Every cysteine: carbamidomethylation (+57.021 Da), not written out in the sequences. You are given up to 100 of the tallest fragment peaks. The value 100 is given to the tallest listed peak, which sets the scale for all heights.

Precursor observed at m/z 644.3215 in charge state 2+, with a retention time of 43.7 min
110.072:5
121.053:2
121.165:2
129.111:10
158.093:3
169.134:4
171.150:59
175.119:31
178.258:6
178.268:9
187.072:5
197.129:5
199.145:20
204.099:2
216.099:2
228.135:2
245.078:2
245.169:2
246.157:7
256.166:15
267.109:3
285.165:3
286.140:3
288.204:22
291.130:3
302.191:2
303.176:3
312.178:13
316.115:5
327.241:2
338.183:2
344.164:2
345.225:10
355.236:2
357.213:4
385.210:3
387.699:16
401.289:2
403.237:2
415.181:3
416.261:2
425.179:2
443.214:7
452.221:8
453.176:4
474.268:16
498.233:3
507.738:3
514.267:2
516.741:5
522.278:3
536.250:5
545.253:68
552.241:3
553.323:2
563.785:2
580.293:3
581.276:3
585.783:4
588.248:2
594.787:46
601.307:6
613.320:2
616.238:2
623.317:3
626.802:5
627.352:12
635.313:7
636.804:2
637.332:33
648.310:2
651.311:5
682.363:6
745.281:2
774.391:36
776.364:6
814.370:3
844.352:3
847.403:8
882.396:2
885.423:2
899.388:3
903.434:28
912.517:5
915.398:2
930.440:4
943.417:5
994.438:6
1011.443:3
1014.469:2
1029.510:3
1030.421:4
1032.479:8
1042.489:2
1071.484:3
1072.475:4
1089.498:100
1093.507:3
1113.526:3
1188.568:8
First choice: VVGEEHYEVAR
Estimated probability: 0.99
Mods: none; Molecular formula: C56H86N16O19; Calculated mass: 1286.6255 Da; Precursor error: +2.3 ppm; Share of listed intensity explained: 73%; Backbone bonds with an ion: 10 of 10; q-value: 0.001; Protein: ATP synthase subunit beta (atpD, Q2K3H0); Position in protein: 361-371; Species: Rhizobium etli; Observed mass: 1286.628 Da; Termini: one end was not made by the enzyme
Interpreted peaks: imm. H = 110.072 | y1-NH3 = 158.093 | a2 = 171.150 | y1 = 175.119 | int. GE = 187.072 | b2 = 199.145 | y2 = 246.157 | b3 = 256.166 | int. EH = 267.109 | int. VGE = 286.140 | int. GEE = 316.115 | y3 = 345.225 | a4 = 357.213 | b4 = 385.210 | y6^2 = 387.699 | int. VGEE = 415.181 | y7-H2O^2 = 443.214 | y7^2 = 452.221 | int. GEEH = 453.176 | y4 = 474.268 | y8-H2O^2 = 507.738 | y8^2 = 516.741 | y9-H2O^2 = 536.250 | y9^2 = 545.253 | y10-H2O^2 = 585.783 | y10^2 = 594.787 | a6 = 623.317 | precursor-H2O^2 = 635.313 | y5 = 637.332 | b6 = 651.311 | y6 = 774.391 | b7 = 814.370 | y7-H2O = 885.423 | y7 = 903.434 | b8 = 943.417 | y8-H2O = 1014.469 | y8 = 1032.479 | b9 = 1042.489 | y9-H2O = 1071.484 | y9-NH3 = 1072.475 | y9 = 1089.498 | b10 = 1113.526 | y10 = 1188.568

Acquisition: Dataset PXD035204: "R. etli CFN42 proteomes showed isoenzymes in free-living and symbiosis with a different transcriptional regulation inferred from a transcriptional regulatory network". Sample species: Rhizobium etli CFN 42. Experimental condition: strain: CFN42; material: free-living cells; setting: free-living culture; time: 6 h growth; medium: minimal medium with ammonium chloride and succinate. The protein sample was treated with trypsin for digestion. Setup: LTQ, HCD.